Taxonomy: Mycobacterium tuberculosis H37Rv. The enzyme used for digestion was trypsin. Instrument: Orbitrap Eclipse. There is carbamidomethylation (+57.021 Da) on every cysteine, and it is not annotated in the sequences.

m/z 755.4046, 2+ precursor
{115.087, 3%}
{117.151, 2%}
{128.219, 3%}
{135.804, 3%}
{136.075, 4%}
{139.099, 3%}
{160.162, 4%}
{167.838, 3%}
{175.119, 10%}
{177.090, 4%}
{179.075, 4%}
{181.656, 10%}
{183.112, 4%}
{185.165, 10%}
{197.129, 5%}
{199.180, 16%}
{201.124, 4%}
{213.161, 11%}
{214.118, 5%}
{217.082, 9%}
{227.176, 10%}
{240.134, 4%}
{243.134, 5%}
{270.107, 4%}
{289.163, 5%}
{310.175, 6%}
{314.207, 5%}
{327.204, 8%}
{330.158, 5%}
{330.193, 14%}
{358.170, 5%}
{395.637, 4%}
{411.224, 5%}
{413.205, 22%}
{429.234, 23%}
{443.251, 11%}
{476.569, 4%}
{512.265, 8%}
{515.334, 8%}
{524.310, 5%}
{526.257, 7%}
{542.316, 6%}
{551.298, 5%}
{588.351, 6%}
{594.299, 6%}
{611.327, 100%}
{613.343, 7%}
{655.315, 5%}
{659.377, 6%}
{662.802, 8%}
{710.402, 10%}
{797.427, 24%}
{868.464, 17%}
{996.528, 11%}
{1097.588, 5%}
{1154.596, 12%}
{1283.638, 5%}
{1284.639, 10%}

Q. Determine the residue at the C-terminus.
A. Arginine, i.e. R.

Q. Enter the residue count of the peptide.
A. 15 residues long.

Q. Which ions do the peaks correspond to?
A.
175.119  y1
289.163  y3
611.327  y6
710.402  y7
797.427  y8
868.464  y9
1154.596  y12
1283.638  y13
227.176  b2
594.299  y6-NH3
199.180  a2
197.129  internal VP
243.134  internal LE
358.170  internal GTQA

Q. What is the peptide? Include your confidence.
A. ILEGTQASVPPQGGR 99%

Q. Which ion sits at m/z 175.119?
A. m/z 175.119 corresponds to y1, i.e. the last residue (R), charge 1+.